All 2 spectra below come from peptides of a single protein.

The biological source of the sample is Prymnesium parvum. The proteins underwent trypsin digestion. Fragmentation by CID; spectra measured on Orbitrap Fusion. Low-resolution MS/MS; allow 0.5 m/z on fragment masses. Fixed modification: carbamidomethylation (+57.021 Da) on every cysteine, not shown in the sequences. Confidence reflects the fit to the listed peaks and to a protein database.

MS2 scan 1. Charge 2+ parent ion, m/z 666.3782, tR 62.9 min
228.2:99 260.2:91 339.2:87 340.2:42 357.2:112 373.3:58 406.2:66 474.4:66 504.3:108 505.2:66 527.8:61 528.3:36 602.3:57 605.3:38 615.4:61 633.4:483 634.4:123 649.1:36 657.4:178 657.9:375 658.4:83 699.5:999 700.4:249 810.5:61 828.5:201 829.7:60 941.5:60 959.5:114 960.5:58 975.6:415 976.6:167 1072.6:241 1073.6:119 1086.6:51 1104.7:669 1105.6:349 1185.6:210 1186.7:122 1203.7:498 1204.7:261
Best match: KVEFEPGATIIK
Probability correct: 0.99
Runners-up: n/a
Peak annotations: 228.2 [b2], 260.2 [y2], 339.2 [b3-H2O], 357.2 [b3], 373.3 [y3], 474.4 [y4], 504.3 [b4], 528.3 [y5-NH3], 605.3 [a5], 615.4 [b5-H2O], 633.4 [b5], 634.4 [b5 isotope], 657.4 [parent-H2O 2+], 699.5 [y7], 700.4 [y7 isotope], 810.5 [y8-H2O], 828.5 [y8], 941.5 [b9-H2O], 959.5 [b9], 960.5 [b9 isotope], 975.6 [y9], 976.6 [y9 isotope], 1072.6 [b10], 1073.6 [b10 isotope], 1086.6 [y10-H2O], 1104.7 [y10], 1105.6 [y10 isotope], 1185.6 [b11], 1203.7 [y11], 1204.7 [y11 isotope]

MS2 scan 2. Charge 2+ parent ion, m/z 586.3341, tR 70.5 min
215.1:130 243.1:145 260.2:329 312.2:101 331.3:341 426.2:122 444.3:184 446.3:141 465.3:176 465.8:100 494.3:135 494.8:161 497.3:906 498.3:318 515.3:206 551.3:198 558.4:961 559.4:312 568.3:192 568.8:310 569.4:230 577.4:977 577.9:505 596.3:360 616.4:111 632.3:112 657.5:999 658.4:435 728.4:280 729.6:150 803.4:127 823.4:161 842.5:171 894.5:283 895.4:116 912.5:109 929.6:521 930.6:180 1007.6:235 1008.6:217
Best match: ELSNAVNLAIK
Probability correct: 0.99
Runners-up: n/a
Peak annotations: 215.1 [a2], 243.1 [b2], 260.2 [y2], 312.2 [b3-H2O], 331.3 [y3], 426.2 [b4-H2O], 444.3 [b4 or y4], 465.3 [y9 2+], 497.3 [b5-H2O], 498.3 [b5-H2O isotope], 515.3 [b5], 558.4 [y5], 559.4 [y5 isotope], 577.4 [parent-H2O 2+], 657.5 [y6], 658.4 [y6 isotope], 728.4 [b7 or y7], 842.5 [y8], 894.5 [b9-H2O], 895.4 [b9-H2O isotope], 912.5 [b9], 929.6 [y9], 930.6 [y9 isotope], 1007.6 [b10-H2O]

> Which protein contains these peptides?
Cyclic nucleotide-binding domain-containing protein (AB1Y20_006980, A0AB34J013).

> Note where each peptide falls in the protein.
ELSNAVNLAIK (20-30), KVEFEPGATIIK (130-141).

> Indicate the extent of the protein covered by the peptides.
23/348 residues (7%).